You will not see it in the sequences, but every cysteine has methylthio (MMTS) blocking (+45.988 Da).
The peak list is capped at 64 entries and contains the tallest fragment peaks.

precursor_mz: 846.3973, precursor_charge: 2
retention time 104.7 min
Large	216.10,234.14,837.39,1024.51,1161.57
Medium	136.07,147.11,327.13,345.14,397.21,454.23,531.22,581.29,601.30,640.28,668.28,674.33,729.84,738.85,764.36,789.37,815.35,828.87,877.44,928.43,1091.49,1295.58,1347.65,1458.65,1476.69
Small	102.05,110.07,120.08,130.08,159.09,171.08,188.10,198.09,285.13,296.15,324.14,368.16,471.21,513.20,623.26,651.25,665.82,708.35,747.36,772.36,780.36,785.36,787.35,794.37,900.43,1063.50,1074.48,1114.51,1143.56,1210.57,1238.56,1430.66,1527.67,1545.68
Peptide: NTEWHFLYFGYSK
Match probability: 50%
Runners-up: NTEWHFIYFGYSK (confidence 50%)
Leucine and isoleucine cannot be told apart here.
Precursor neutral mass: 1690.780 Da
Peak identities, assuming the first: 147.11 is y1, 234.14 is y2, 397.21 is y3, 454.23 is y4, 601.30 is y5, 764.36 is y6, 877.44 is y7, 1024.51 is y8, 1161.57 is y9, 581.29 is y9^2+, 1347.65 is y10, 674.33 is y10^2+, 1476.69 is y11, 738.85 is y11^2+, 789.37 is y12^2+, 345.14 is b3, 531.22 is b4, 668.28 is b5, 815.35 is b6, 928.43 is b7, 1091.49 is b8, 1238.56 is b9, 1295.58 is b10, 1458.65 is b11, 1545.68 is b12, 1143.56 is y9-H2O, 665.82 is y10-NH3^2+, 729.84 is y11-H2O^2+, 780.36 is y12-H2O^2+, 198.09 is b2-H2O, 327.13 is b3-H2O, 513.20 is b4-H2O, 651.25 is b5-NH3, 1527.67 is b12-H2O, 188.10 is a2, 640.28 is a5, 787.35 is a6, 900.43 is a7, 1063.50 is a8, 1210.57 is a9, 1430.66 is a11, 837.39 is parent-H2O^2+, 285.13 is internal HF, 296.15 is internal WH-CO, 324.14 is internal WH, 368.16 is internal YFG, 471.21 is internal WHF, 102.05 is E immonium, 110.07 is H immonium, 120.08 is F immonium, 136.07 is Y immonium, 159.09 is W immonium

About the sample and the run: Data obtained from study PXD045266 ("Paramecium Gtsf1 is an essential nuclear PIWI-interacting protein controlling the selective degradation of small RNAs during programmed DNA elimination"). Organism(s): Paramecium triaurelia. Sample conditions: strain: 51; material: whole cells; time: about 1.5 h before onset of autogamy; extract: anti-FLAG immunoprecipitation. Digested with trypsin. Note that the instrument was LTQ Orbitrap Elite.